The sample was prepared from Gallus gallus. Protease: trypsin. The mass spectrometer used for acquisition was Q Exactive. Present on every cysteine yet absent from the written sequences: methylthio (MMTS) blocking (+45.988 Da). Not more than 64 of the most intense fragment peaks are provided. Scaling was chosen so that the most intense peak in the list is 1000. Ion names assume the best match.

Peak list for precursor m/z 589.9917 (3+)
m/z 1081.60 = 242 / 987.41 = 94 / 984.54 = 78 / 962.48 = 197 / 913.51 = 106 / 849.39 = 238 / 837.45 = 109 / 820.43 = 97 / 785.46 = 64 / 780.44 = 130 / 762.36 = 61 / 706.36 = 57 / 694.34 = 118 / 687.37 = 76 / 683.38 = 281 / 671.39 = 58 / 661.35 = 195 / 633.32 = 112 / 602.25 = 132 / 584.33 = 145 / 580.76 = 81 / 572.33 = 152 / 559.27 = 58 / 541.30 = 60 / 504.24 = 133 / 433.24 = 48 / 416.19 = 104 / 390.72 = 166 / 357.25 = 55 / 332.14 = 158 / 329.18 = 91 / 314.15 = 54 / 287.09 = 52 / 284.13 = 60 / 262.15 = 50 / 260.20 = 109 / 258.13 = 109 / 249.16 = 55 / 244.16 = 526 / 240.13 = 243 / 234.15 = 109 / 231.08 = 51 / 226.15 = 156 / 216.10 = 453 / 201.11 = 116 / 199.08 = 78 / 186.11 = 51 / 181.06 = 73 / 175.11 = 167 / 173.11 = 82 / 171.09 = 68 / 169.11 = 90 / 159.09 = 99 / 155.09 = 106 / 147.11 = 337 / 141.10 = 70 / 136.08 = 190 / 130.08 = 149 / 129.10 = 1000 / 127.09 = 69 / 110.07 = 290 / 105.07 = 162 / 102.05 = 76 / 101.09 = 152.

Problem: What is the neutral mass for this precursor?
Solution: From (m/z − 1.00728) × 3 we get 1766.953 Da.

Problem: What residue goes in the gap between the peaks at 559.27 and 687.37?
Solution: The residue matching the gap of 128.10 is lysine (K), residue mass 128.09.

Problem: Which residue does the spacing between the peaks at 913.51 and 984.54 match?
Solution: The distance between the peaks is 71.03, which fits the residue mass of alanine (A), 71.04.

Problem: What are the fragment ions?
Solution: y1-H2O+ at 129.10 | y2+ at 244.16 | int. AGAN at 314.15 | b3+ at 329.18 | y3+ at 357.25 | y11++ at 541.30 | b5+ at 559.27 | y5+ at 572.33 | p-NH3+++ at 584.33 | b13-H2O++ at 633.32 | y13-NH3++ at 661.35 | b6+ at 687.37 | b14++ at 706.36 | y7+ at 785.46 | y16++ at 820.43 | b8-H2O+ at 837.45 | y9+ at 913.51 | y10+ at 984.54 | y11+ at 1081.60

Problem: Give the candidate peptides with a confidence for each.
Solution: KEATEKPAGANVSQLPK
Confidence: 0.99
Alternative assignments: none close
Likely co-fragmented peptide: SQLSEAESQAK [z=2] - y4+ at 433.24 | y7+ at 762.36 | y8+ at 849.39 | y9+ at 962.48